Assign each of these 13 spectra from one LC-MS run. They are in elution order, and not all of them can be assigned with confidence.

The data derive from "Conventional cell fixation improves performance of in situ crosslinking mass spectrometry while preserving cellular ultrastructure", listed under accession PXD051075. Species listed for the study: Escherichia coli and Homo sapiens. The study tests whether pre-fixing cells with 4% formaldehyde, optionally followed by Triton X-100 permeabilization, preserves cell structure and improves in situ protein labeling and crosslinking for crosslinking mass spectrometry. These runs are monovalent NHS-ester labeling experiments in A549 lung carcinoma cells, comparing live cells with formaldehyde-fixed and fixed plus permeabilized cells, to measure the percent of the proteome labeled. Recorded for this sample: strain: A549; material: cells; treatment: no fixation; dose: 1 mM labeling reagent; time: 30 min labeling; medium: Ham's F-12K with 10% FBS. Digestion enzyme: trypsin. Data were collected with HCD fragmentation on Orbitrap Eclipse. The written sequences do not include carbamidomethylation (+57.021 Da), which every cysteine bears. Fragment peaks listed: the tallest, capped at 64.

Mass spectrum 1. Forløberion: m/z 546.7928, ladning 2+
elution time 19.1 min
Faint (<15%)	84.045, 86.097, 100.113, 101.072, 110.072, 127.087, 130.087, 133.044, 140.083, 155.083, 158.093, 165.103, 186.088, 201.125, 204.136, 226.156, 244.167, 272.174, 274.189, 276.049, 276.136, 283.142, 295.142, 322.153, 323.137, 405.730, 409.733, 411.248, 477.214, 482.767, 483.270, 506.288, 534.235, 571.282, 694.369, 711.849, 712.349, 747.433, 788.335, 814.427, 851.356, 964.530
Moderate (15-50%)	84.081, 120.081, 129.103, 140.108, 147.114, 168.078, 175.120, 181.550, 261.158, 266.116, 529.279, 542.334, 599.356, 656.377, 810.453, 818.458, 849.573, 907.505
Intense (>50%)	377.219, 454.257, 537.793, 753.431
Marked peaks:
y1 +K 147.114
y2 +G 204.136
y3 +G 261.158
y5 +PK(prop) 542.334
y6 +G 599.356
y7 +G 656.377
y8 +P 753.431
y8^2 377.219
y9 +G 810.453
y9^2 405.730
y10 +P 907.505
y10^2 454.257
y11 +G 964.530
y11^2 482.767
b2 +QG 186.088
b3 +P 283.142
y1-18 129.103
y1-17 130.087
b2-18 168.078
b3-17 266.116
b4-18 322.153
b4-17 323.137
b6-17 477.214
b7-17 534.235
b9-18 814.427
a1 101.072
a2 158.093
prec-18^2 537.793
GP-28 internal 127.087
GP internal 155.083
imm(Q-17) 84.045
imm(K-17) 84.081
y11^2+i 483.270
Best match: QGPGPGGPK(prop)GGK
Est. probability: 85%
Formula: C47H77N15O15; Monoisotopic mass: 1091.5724 Da; Precursor error: -1.2 ppm; Measured neutral mass: 1091.571 Da

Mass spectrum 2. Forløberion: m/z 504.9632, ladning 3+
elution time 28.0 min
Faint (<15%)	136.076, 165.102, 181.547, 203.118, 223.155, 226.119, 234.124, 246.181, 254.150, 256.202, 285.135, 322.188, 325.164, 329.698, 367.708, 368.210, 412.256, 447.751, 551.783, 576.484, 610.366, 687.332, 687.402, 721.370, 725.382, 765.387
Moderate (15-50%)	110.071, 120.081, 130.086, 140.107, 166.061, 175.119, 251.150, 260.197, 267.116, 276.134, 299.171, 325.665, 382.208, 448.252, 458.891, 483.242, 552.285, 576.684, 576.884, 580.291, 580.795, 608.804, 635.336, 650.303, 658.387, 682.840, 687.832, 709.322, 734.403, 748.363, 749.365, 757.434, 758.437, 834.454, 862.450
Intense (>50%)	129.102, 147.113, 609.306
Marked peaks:
y1 +K 147.113
y6 658.387
y6^2 329.698
b2 +K(prop)N 299.171
b3 +I 412.256
y1-18 129.102
y1-17 130.086
Best match: K(prop)NILDSKPTANKK
Est. probability: 40%
Measured neutral mass: 1511.868 Da

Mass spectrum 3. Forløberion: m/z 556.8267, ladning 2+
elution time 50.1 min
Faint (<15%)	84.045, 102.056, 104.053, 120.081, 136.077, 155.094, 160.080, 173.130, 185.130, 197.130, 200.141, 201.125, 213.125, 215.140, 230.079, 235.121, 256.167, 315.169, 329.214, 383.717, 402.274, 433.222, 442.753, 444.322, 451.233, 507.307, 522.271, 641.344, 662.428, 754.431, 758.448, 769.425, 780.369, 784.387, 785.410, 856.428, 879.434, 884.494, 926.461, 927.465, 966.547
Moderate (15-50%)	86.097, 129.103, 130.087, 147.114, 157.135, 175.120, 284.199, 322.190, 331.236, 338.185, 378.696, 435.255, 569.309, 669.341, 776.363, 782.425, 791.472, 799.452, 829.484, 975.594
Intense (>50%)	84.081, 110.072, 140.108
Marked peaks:
y1 +K 147.114
y2 +K(prop) 331.236
y3 +L 444.322
y5 +AF 662.428
y6 +E 791.472
y7 +K(prop) 975.594
b2 +HK(prop) 322.190
b3 +E 451.233
b4 +A 522.271
b5 +F 669.341
b6 +L 782.425
b7 +K(prop) 966.547
y1-18 129.103
y1-17 130.087
b3-18 433.222
a5 641.344
a6 754.431
imm(E-18) 84.045
imm(K-17) 84.081
imm(L/I) 86.097
imm(E) 102.056
imm(H) 110.072
imm(F) 120.081
Best match: HK(prop)EAFLK(prop)K
Est. probability: 90%
Formula: C53H85N13O13; Monoisotopic mass: 1111.6390 Da; Precursor error: -0.1 ppm; Measured neutral mass: 1111.639 Da

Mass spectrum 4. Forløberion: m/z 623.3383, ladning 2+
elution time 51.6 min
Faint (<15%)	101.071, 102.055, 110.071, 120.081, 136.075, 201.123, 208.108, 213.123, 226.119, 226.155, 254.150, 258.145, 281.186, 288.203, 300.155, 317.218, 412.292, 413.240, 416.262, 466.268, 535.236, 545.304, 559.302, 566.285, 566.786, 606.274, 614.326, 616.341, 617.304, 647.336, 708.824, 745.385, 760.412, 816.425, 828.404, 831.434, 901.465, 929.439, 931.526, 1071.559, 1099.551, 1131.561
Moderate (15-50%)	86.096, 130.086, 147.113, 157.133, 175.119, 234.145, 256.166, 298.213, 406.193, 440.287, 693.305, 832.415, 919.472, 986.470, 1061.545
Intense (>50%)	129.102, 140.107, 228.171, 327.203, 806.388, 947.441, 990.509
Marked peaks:
y1 +K 147.113
y2 +S 234.145
y4 +GD 406.193
y5 +E 535.236
y6 +A 606.274
y7 +S 693.305
y8 +I 806.388
y9 +I 919.472
y10 +A 990.509
y11 +A 1061.545
b2 +K(prop)A 256.166
b3 +A 327.203
b4 +I 440.287
y1-18 129.102
y1-17 130.086
y9-18 901.465
a1 157.133
a2 228.171
a4 412.292
prec-18^2 614.326
IS internal 201.123
AII internal 298.213
imm(L/I) 86.096
imm(E) 102.055
Best match: K(prop)AAIISAEGDSK
Est. probability: 90%
Formula: C53H92N14O20; Monoisotopic mass: 1244.6612 Da; Precursor error: +0.7 ppm; Measured neutral mass: 1244.662 Da

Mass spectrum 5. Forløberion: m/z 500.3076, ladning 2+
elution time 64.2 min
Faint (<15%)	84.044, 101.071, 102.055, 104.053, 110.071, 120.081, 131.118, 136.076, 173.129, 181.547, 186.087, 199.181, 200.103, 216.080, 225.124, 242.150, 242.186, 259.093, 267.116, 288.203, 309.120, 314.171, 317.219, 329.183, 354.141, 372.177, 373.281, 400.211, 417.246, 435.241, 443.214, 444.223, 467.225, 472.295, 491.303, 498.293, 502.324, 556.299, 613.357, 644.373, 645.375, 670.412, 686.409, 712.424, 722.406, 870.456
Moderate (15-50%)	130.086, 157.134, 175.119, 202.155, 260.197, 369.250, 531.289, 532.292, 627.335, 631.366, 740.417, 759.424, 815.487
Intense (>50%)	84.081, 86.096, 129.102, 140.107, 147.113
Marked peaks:
y1 +K 147.113
y2 +L 260.197
y3 +L 373.281
y4 +E 502.324
y5 +E 631.366
y7 +AI 815.487
b3 +(prop)-KAI 369.250
b4 +E 498.293
b5 +E 627.335
b5^2 314.171
b6 +L 740.417
y1-18 129.102
y1-17 130.086
y2-18 242.186
y5-18 613.357
b6-18 722.406
a1 157.134
a6 712.424
prec-18^2 491.303
EE internal 259.093
IEE internal 372.177
AIEE internal 443.214
imm(E-18) 84.044
imm(K-17) 84.081
imm(L/I) 86.096
imm(E) 102.055
Best match: (prop)-KAIEELLK
Est. probability: 55%
Other contenders: K(prop)AIEELLK, probability 35%
The site of the modification is ambiguous.
Measured neutral mass: 998.601 Da

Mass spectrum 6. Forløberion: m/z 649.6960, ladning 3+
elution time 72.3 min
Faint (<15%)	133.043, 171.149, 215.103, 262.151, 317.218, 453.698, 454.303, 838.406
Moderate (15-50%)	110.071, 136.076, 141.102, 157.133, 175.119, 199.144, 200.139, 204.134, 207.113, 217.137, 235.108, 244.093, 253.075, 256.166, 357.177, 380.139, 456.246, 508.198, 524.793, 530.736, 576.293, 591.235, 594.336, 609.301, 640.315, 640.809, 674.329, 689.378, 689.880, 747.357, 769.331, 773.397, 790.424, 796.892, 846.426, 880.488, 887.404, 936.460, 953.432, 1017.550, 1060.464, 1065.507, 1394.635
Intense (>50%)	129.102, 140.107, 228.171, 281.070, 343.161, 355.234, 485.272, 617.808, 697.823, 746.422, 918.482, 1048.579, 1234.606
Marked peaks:
y2 +GK 204.134
y5 +PPS 485.272
y9 880.488
y11 +PA 1048.579
y11^2 524.793
y14^2 +MAK 689.880
y15^2 +I 746.422
b2 +VD 215.103
b3 +Q 343.161
b4 +I 456.246
y1-18 129.102
Best match: VDQIIMAKPAGGPK(prop)PPSGK
Est. probability: 35%
Measured neutral mass: 1946.066 Da

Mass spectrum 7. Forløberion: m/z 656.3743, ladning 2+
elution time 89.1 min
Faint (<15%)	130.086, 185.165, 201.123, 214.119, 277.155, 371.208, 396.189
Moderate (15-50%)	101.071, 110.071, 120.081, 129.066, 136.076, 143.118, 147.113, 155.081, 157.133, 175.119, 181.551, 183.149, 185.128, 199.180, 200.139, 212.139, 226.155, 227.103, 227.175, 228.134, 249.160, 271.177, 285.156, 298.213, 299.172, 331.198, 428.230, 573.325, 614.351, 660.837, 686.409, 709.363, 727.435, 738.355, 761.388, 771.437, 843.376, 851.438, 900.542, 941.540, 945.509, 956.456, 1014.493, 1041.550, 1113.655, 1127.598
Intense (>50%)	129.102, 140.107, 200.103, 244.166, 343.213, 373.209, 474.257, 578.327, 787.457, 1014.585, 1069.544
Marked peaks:
y1 +K 147.113
y7 771.437
y9 +GL 941.540
b2 +K(prop)W 371.208
b3 +G 428.230
y1-18 129.102
y1-17 130.086
a1 157.133
a2 343.213
imm(Q) 101.071
Best match: K(prop)WGLGPK(prop)ASQK
Est. probability: 40%
Measured neutral mass: 1310.734 Da

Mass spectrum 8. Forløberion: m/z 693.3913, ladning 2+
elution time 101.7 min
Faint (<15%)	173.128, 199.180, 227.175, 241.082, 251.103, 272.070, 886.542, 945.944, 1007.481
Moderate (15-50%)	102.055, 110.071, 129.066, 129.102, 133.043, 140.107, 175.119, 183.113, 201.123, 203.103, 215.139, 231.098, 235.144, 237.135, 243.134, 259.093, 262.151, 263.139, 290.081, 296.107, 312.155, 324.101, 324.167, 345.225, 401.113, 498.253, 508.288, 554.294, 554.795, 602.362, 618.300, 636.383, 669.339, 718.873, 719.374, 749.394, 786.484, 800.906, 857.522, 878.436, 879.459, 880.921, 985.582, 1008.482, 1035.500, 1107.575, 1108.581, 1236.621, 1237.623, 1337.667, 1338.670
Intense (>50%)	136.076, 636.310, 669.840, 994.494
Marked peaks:
y1 +R 175.119
y2 +S 262.151
y5 +QLV 602.362
y6 +K(prop) 786.484
y7 +A 857.522
y8 +Q 985.582
b2 +LS 201.123
b2-18 183.113
a2 173.128
imm(E) 102.055
Best match: LSAEQAK(prop)QLVSR
Est. probability: 40%
Measured neutral mass: 1384.768 Da

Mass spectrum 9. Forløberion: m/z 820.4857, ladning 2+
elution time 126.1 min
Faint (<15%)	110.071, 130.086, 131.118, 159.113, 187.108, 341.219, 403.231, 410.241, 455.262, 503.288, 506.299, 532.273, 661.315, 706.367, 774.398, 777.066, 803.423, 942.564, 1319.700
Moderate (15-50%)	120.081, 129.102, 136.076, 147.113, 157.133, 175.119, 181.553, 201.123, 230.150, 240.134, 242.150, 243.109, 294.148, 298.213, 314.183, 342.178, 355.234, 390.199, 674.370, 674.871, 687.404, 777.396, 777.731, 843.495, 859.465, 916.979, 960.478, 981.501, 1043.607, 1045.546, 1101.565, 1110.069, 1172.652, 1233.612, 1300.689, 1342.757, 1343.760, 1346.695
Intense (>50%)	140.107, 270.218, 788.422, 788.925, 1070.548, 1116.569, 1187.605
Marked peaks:
y1 +K 147.113
y3 +NE 390.199
y4 +I 503.288
y5 +K(prop) 687.404
y7 +GV 843.495
y8 +V 942.564
y9 +T 1043.607
y10 +E 1172.652
y12 +GL 1342.757
b2 +K(prop)I 298.213
b3 +G 355.234
y1-18 129.102
y1-17 130.086
a1 157.133
a2 270.218
GVK(prop) internal 341.219
y12+i 1343.760
Best match: K(prop)IGLETVGVK(prop)INEK
Est. probability: 90%
Formula: C74H130N18O23; Monoisotopic mass: 1638.9556 Da; Precursor error: +0.7 ppm; Measured neutral mass: 1638.957 Da

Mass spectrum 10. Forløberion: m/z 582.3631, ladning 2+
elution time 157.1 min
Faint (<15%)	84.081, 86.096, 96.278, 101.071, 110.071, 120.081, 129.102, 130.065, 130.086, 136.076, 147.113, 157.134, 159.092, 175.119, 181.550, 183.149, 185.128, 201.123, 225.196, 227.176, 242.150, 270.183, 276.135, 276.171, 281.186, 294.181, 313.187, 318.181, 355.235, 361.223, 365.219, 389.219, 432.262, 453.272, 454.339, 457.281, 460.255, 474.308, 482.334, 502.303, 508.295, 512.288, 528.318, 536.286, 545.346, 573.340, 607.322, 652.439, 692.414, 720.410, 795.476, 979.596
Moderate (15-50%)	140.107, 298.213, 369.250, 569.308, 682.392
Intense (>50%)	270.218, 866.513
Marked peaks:
y1 +K 147.113
y2 +F 294.181
y3 +A 365.219
y4 +F 512.288
y5 +G 569.308
y6 +L 682.392
y7 +I 795.476
y8 +A 866.513
y9 +I 979.596
b2 +K(prop)I 298.213
b3 +A 369.250
b4 +I 482.334
b6 +LG 652.439
y1-18 129.102
y1-17 130.086
y2-18 276.171
b2-17 281.186
a1 157.134
a2 270.218
a4 454.339
IA internal 185.128
IL internal 227.176
GFA internal 276.135
LGF internal 318.181
AILG internal 355.235
LGFA internal 389.219
imm(K-17) 84.081
imm(L/I) 86.096
imm(F) 120.081
Best match: K(prop)IAILGFAFK
Est. probability: 85%
Formula: C59H94N12O12; Monoisotopic mass: 1162.7114 Da; Precursor error: +0.2 ppm; Measured neutral mass: 1162.712 Da

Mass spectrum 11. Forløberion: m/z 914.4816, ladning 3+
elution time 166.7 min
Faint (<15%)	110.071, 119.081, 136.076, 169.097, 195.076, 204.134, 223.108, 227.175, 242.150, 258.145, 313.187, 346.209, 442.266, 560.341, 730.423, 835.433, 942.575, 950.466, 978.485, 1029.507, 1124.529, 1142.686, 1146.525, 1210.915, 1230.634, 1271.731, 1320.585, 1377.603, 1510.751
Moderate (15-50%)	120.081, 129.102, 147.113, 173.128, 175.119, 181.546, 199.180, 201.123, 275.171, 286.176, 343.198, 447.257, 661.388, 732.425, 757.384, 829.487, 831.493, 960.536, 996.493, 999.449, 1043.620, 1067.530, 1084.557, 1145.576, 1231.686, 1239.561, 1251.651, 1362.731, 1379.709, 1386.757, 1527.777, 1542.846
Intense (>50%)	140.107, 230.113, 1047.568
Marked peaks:
y1 +K 147.113
y2 +G 204.134
y3 +A 275.171
y4 +A 346.209
y5 +T 447.257
y6 +L 560.341
y7 +T 661.388
y8 +A 732.425
y9 +V 831.493
y10 +E 960.536
y11 +S 1047.568
y12 +K(prop) 1231.686
y13 +M 1362.731
b10 996.493
b11 +A 1067.530
b12 +K(prop) 1251.651
b13 +Q 1379.709
b14 +M 1510.751
y1-18 129.102
y3-17 258.145
b10-18 978.485
GAI internal 242.150
ATL internal 286.176
imm(H) 110.071
Best match: GLCGAIHSSIAK(prop)QMK(prop)SEVATLTAAGK
Est. probability: 90%
Formula: C117H201N33O38S2; Monoisotopic mass: 2740.4252 Da; Precursor error: -0.8 ppm; Measured neutral mass: 2740.423 Da

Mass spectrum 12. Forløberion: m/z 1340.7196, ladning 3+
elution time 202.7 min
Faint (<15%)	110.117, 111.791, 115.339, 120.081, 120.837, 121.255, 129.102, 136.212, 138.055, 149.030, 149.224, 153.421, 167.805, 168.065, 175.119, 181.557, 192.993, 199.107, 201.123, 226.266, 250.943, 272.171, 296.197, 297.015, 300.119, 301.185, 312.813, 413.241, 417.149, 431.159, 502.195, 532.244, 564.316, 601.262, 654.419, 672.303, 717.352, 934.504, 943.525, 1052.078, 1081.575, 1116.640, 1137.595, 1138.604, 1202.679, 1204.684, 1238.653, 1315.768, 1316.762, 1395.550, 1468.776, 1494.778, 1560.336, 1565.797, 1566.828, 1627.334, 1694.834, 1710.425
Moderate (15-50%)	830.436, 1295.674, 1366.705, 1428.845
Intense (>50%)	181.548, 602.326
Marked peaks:
y1 +R 175.119
y6 602.326
y7 +D 717.352
y8 +I 830.436
y9 +I 943.525
y11 +GH 1137.595
y12 +T 1238.653
y13 +G 1295.674
y14 +A 1366.705
y15 +Q 1494.778
y16 +A 1565.797
y17 +E 1694.834
y22^2 1081.575
b2 +LS 201.123
b10 1202.679
b11 +L 1315.768
b12 +L 1428.845
y23-17^2 1138.604
b3-18 296.197
PSD internal 300.119
K(prop)DL internal 413.241
PSDM internal 431.159
PSDMA internal 502.195
PSDMAV internal 601.262
b11+i 1316.762
Best match: LSIYNALKK(prop)DLLPSDMAVALLEAQAGTGHIIDPATSAR
Est. probability: 20%
Other contenders: LSIYNALK(prop)KDLLPSDMAVALLEAQAGTGHIIDPATSAR, probability 20%
The site of the modification is ambiguous.
Measured neutral mass: 4019.137 Da

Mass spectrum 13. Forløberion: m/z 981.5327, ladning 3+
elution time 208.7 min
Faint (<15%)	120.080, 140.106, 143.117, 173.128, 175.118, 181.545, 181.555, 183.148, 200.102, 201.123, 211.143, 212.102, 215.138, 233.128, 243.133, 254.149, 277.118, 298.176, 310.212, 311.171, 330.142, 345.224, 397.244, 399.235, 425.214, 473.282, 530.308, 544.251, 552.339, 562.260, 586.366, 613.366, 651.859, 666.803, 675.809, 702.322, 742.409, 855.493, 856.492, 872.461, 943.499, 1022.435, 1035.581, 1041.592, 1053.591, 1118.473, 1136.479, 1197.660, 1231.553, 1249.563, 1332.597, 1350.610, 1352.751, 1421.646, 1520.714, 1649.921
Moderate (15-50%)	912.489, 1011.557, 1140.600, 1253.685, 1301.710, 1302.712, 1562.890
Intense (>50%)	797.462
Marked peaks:
y1 +R 175.118
y5 613.366
y6 +E 742.409
y7 +L 855.493
y9 +SV 1041.592
y11 +PY 1301.710
b9 1053.591
y3-18 399.235
b9-18 1035.581
imm(F) 120.080
y11+i 1302.712
Best match: VLK(prop)NNIDSIFEVGGVPYSVLEPVLER
Est. probability: 25%
Measured neutral mass: 2941.576 Da